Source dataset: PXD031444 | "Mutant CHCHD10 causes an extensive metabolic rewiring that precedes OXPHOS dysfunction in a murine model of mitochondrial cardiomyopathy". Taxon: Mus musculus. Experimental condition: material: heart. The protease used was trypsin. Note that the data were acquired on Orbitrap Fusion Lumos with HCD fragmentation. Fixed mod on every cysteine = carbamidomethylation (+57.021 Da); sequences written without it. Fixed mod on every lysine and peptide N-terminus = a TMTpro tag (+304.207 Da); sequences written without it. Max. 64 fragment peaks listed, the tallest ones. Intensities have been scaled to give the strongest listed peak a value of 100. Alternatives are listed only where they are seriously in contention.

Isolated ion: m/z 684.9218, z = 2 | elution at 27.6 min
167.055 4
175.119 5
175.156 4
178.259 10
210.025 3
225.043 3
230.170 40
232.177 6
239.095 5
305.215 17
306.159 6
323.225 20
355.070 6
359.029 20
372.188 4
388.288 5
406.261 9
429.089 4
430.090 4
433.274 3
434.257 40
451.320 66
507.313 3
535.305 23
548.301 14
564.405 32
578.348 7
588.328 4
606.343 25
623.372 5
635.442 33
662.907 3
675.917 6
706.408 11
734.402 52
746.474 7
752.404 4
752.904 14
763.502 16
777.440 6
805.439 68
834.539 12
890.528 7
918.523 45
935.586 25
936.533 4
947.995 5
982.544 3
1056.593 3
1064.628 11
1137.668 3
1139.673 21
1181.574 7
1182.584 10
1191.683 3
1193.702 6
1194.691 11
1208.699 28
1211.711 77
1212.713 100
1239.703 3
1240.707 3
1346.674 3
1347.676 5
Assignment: ETAQALK
Confidence: 0.70
Not ruled out: ETAQAIK (0.30)
Mass alone cannot separate the I and L versions.
Neutral mass: 1367.829 Da
Fragment annotation (first sequence):
305.215	cleaved tag
372.188	int TAQA
406.261	a1
434.257	b1
451.320	y1
507.313	a2
535.305	b2
564.405	y2
578.348	a3
588.328	b3-18
606.343	b3
635.442	y3
675.917	parent-18^2+
706.408	a4
734.402	b4
746.474	y4-17
763.502	y4
777.440	a5
805.439	b5
834.539	y5
890.528	a6
918.523	b6
935.586	y6